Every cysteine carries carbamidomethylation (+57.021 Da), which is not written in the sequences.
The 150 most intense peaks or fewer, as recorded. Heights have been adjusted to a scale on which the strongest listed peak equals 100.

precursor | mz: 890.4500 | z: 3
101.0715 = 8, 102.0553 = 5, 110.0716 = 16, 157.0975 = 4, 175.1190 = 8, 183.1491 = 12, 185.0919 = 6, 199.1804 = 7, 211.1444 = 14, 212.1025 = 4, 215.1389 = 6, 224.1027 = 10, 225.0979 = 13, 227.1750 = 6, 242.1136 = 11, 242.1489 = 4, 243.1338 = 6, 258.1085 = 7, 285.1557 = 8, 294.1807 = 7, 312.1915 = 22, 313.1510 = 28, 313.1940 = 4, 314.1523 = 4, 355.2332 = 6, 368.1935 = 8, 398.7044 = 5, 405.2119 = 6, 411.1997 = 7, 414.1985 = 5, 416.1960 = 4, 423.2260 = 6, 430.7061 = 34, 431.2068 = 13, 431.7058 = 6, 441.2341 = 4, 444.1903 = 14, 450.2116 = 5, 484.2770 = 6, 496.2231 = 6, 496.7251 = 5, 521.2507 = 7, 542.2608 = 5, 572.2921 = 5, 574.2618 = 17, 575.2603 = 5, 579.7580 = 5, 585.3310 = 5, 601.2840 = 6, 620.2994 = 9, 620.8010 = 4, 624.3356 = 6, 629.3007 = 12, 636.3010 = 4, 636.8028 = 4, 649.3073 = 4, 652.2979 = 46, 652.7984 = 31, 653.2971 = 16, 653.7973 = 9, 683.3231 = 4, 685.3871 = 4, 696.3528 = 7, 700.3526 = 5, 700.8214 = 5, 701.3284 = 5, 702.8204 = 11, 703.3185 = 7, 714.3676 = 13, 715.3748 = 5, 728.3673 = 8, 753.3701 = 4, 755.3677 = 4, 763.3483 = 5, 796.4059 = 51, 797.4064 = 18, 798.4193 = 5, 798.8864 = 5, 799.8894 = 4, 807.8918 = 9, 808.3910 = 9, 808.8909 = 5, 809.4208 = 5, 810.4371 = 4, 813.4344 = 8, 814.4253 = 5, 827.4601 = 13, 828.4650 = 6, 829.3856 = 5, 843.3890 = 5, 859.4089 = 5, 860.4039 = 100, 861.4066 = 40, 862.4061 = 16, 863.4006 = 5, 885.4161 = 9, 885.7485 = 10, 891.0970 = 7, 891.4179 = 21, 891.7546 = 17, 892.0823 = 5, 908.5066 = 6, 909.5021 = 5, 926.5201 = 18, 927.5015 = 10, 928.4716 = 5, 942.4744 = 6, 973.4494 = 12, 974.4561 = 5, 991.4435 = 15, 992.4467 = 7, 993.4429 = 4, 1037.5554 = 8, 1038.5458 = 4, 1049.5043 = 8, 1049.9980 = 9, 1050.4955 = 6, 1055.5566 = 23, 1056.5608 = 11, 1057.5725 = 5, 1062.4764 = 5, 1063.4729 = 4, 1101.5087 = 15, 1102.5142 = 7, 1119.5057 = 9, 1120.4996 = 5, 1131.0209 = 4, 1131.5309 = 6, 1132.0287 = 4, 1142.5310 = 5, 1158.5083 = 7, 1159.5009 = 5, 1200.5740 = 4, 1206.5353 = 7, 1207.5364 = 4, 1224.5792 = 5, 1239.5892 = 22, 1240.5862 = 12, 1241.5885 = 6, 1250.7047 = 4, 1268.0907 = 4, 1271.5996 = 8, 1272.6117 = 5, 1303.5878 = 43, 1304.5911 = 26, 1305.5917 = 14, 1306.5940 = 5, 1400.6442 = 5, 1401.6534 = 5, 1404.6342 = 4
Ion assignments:
m/z 860.40: y7
m/z 796.41: y7-CH4SO
m/z 652.30: y12++
m/z 1303.59: y12
m/z 861.41: y7 isotope
m/z 430.71: y7++
m/z 652.80: y12++ isotope
m/z 313.15: internal-PSGA
m/z 1304.59: y12 isotope
m/z 1055.56: b9
m/z 1239.59: y12-CH4SO
m/z 312.19: internal-PLT
m/z 926.52: b8
m/z 797.41: y7-CH4SO isotope
m/z 862.41: y7 2nd isotope
m/z 653.30: y12++ 2nd isotope
m/z 991.44: y8
m/z 1305.59: y12 2nd isotope
m/z 211.14: internal-PL
m/z 444.19: internal-PSGAM
m/z 714.37: b6
m/z 431.21: y7++ isotope
m/z 1240.59: y12-CH4SO isotope
m/z 183.15: internal-PL-CO
m/z 702.82: y13++
m/z 1056.56: b9 isotope
m/z 242.11: internal-PSG
m/z 224.10: internal-PSG-H2O
m/z 807.89: y15++
m/z 808.39: y15++ isotope
m/z 1119.51: y10
m/z 620.30: y12-CH4SO++
m/z 653.80: y12++ 3rd isotope
m/z 175.12: y1
m/z 101.07: imm. Q
m/z 1037.56: b9-H2O
m/z 199.18: a2
m/z 703.32: y13++ isotope
m/z 258.11: internal-QE
m/z 1206.54: y11
m/z 294.18: internal-PLT-H2O
m/z 411.20: internal-PNQA
m/z 696.35: b6-H2O
m/z 521.25: y4
m/z 992.45: y8 isotope
m/z 484.28: b4
m/z 1241.59: y12-CH4SO 2nd isotope
m/z 355.23: b3
m/z 496.22: y8++
m/z 431.71: y7++ 2nd isotope
m/z 215.14: internal-LT
m/z 227.18: b2
m/z 908.51: b8-H2O
m/z 185.09: internal-PS
m/z 243.13: internal-EL
m/z 1120.50: y10 isotope
m/z 715.37: b6 isotope
m/z 798.89: y15-H2O++
m/z 1057.57: b9 2nd isotope
m/z 763.35: y6
m/z 398.70: y7-CH4SO++
m/z 1142.53: y11-CH4SO
m/z 102.06: imm. E
m/z 808.89: y15++ 2nd isotope
m/z 1062.48: y9
m/z 909.50: b8-H2O isotope
m/z 496.73: y8++ isotope
m/z 450.21: y3
m/z 1306.59: y12 3rd isotope
m/z 313.19: internal-PLT isotope
m/z 649.31: y5
m/z 620.80: y12-CH4SO++ isotope
m/z 1404.63: y13
m/z 1207.54: y11 isotope
m/z 441.23: internal-EPLT
m/z 212.10: internal-PN
m/z 242.15: internal-LQ
m/z 157.10: internal-PS-CO
m/z 1063.47: y9 isotope
m/z 314.15: internal-PSGA isotope
m/z 993.44: y8 2nd isotope
Likeliest peptide: LLQETELVEPLTPSGAMPNQAQM[+15.9949]R, 99%
Precursor mass error: +3.0 ppm; Matched intensity: 68%; Species: Homo sapiens; Precursor neutral mass: 2668.328 Da

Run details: Taxon: Homo sapiens. Experimental condition: material: cell line; strain: SKOV3IP1. Digestion was done with trypsin. Precursor fragmentation: HCD.